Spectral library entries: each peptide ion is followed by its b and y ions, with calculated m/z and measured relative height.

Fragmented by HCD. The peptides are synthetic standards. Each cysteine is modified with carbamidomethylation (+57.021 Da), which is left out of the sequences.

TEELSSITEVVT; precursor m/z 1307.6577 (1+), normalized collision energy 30
231.098 72 b2
360.140 100 b3
473.224 93 b4
560.256 42 b5
647.288 37 b6
760.372 21 b7
861.420 22 b8
990.463 16 b9
1089.531 12 b10

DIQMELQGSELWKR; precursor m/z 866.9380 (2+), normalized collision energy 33
175.119 29 y1
229.118 42 b2
303.214 15 y2
357.177 100 b3
488.217 23 b4
489.293 18 y3
558.812 7 y9^2
602.377 16 y4
617.260 28 b5
623.333 6 y10^2
688.853 12 y11^2
730.344 9 b6
731.420 8 y5
752.882 15 y12^2
809.424 4 y13^2
818.452 16 y6
875.473 97 y7
915.424 2 b8
1003.532 75 y8
1116.616 71 y9
1245.659 54 y10
1376.699 46 y11
1504.758 9 y12

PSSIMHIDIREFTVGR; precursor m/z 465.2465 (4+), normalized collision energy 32
175.119 4 y1
185.092 3 b2
232.140 2 y2
272.124 2 b3
327.157 5 b6^2
331.209 2 y3
385.208 5 b4
432.257 2 y4
432.738 2 y7^2
441.213 3 b8^2
448.246 12 y11^3
489.280 100 y8^2
491.926 7 y12^3
516.249 3 b5
529.621 4 y13^3
546.793 23 y9^2
558.631 8 y14^3
579.325 3 y5
587.642 20 y15^3
603.336 30 y10^2
653.308 3 b6
671.865 30 y11^2
708.367 3 y6
737.385 25 y12^2
793.927 4 y13^2

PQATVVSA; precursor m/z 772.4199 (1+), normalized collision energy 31
226.119 84 b2
297.156 100 b3
398.203 70 b4
497.272 56 b5
596.340 30 b6

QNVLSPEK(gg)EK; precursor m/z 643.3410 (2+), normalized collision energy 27
147.113 5 y1
243.109 22 b2
276.155 4 y2
342.177 29 b3
372.698 6 y5^2
416.214 2 y6^2
455.261 8 b4
472.756 2 y7^2
518.293 7 y3
522.290 1 y8^2
542.293 3 b5
647.336 3 y4
744.389 90 y5
831.421 100 y6
944.505 67 y7
1043.573 28 y8
1139.569 2 b9
1157.616 5 y9

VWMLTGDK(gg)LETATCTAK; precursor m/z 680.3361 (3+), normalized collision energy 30
147.113 26 y1
218.150 9 y2
286.155 100 b2
319.198 8 y3
417.195 23 b3
479.228 18 y4
580.276 25 y5
618.816 13 y10^2
651.313 31 y6
676.330 9 y11^2
704.840 26 y12^2
752.361 68 y7
755.364 87 y13^2
811.906 38 y14^2
877.427 58 y15^2
881.403 76 y8
970.466 14 y16^2
994.487 49 y9
1045.514 10 b8
1408.674 10 y12
1509.721 10 y13

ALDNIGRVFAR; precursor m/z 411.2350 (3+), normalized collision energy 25
175.119 1 y1
185.128 5 b2
353.211 4 y6^2
409.753 3 y7^2
466.775 16 y8^2
524.288 100 y9^2
580.830 15 y10^2

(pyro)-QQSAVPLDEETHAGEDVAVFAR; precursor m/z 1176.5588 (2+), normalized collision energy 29
175.119 4 y1
240.098 2 b2
246.156 3 y2
327.130 14 b3
393.224 8 y3
398.167 45 b4
492.293 4 y4
497.235 13 b5
563.330 5 y5
662.398 12 y6
765.863 7 y14^2
777.425 5 y7
823.376 6 y15^2
928.445 100 y17^2
963.489 19 y9
977.979 8 y18^2
1034.526 17 y10
1171.585 15 y11
1272.633 11 y12
1318.591 4 b12
1389.628 3 b13
1401.676 5 y13
1530.718 5 y14
1645.745 5 y15
1690.719 3 b16
1855.882 27 y17

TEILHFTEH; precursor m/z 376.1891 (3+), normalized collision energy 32
156.077 100 y1
231.098 15 b2
335.651 82 y5^2
344.182 3 b3
386.167 30 y3
392.193 21 y6^2
448.735 4 y7^2
513.256 3 y8^2
533.235 44 y4
670.294 21 y5
741.393 1 b6
783.378 8 y6

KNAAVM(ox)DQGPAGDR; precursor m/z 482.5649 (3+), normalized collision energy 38
175.119 46 y1
242.648 2 b5^2
243.145 8 b2
258.132 26 y5^2
286.643 2 y6^2
290.146 3 y2
314.182 8 b3
316.165 8 b6^2
347.167 32 y3
373.679 3 b7^2
385.219 17 b4
408.186 2 y8^2
418.204 53 y4
484.288 77 b5
515.257 76 y5
572.279 100 y6
631.323 11 b6
700.337 11 y7
746.350 8 b7
815.364 8 y8

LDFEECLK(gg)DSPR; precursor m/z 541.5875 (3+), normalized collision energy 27
175.119 4 y1
229.118 46 b2
272.172 14 y2
358.688 15 y5^2
359.204 30 y3
376.187 3 b3
415.230 7 y6^2
474.231 54 y4
495.245 15 y7^2
505.229 2 b4
559.767 22 y8^2
624.288 20 y9^2
634.272 2 b5
697.822 100 y10^2
716.369 36 y5
755.336 69 y11^2
794.303 7 b6
829.453 17 y6
907.387 3 b7
989.483 19 y7
1118.526 19 y8
1247.568 4 y9

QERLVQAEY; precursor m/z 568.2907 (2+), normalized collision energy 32
182.081 88 y1
258.108 6 b2
311.124 5 y2
313.685 5 b5^2
377.714 46 b6^2
382.161 4 y3
413.233 18 b7^2
414.210 17 b3
527.294 15 b4
626.362 66 b5
754.421 98 b6
825.458 100 b7
878.473 5 y7
954.500 84 b8
1007.516 5 y8

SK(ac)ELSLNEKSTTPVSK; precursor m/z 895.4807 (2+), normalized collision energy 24
147.113 5 y1
234.145 38 y2
258.145 45 b2
387.187 67 b3
430.266 100 y4
500.271 24 b4
531.314 14 y5
587.304 13 b5
645.849 5 y12^2
700.388 7 b6
702.391 26 y13^2
719.393 32 y7
766.912 33 y14^2
814.430 4 b7
847.488 22 y8
851.965 4 y15^2
943.473 16 b8
976.531 15 y9
1071.568 5 b9
1090.574 43 y10
1158.600 5 b10
1203.658 26 y11
1290.690 62 y12
1360.695 52 b12
1403.774 23 y13
1532.817 21 y14
1556.817 19 b14

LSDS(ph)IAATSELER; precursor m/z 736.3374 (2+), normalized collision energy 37
175.119 22 y1
201.123 4 b2
304.162 3 y2
417.246 9 y3
546.288 5 y4
633.320 16 y5
734.368 28 y6
805.405 55 y7
876.442 100 y8
989.526 16 y9